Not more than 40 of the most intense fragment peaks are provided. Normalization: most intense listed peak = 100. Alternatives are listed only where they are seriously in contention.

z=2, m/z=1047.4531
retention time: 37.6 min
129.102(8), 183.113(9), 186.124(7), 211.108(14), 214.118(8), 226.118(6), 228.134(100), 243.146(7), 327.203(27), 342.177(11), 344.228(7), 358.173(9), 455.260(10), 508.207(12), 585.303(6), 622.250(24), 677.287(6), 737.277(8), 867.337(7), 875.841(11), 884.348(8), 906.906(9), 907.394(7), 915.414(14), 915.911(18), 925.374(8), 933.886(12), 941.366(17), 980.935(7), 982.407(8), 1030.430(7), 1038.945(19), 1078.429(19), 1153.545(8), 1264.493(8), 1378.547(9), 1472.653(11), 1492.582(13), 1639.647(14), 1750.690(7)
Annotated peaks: y(4) at 508.207, y(5) at 622.250, y(6) at 737.277, y(7) at 884.348, y(8) at 941.366, y(9) at 1078.429, y(11) at 1264.493, y(13) at 1492.582, y(14) at 1639.647, y(16)++ at 933.886, b(2) at 228.134, b(3) at 327.203, b(4) at 455.260, b(10) at 1153.545, b(13) at 1472.653, b(16)++ at 915.414, b(17)++ at 980.935, y(15)-NH3 at 1750.690, y(15)-NH3++ at 875.841, y(16)-NH3++ at 925.374, y(17)-NH3++ at 982.407, b(2)-NH3 at 211.108, b(5)-NH3 at 585.303, b(16)-NH3++ at 906.906, parent-NH3++ at 1038.945, internal NV-CO at 186.124, internal NV at 214.118, internal NK at 243.146, internal NVQ at 342.177, internal DNK at 358.173, b(16)++ isotope at 915.911
Top candidate: INVQFNNGEHGFDNKDMD [99%]
Molecular formula: C88H128N26O32S
Calculated monoisotopic mass: 2092.8909 Da
Precursor mass error: +0.4 ppm
Bonds covered: 13 of 17
Protein match: Ectonucleotide pyrophosphatase/phosphodiesterase family member 7 (ENPP7, Q6UWV6)
Location: 344-361
Protein's organism: Homo sapiens
Order not shown by the fragments: I1-N2, G8-E9, K15-D16

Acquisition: The sample under study is from Homo sapiens. The peptide ions were fragmented by HCD.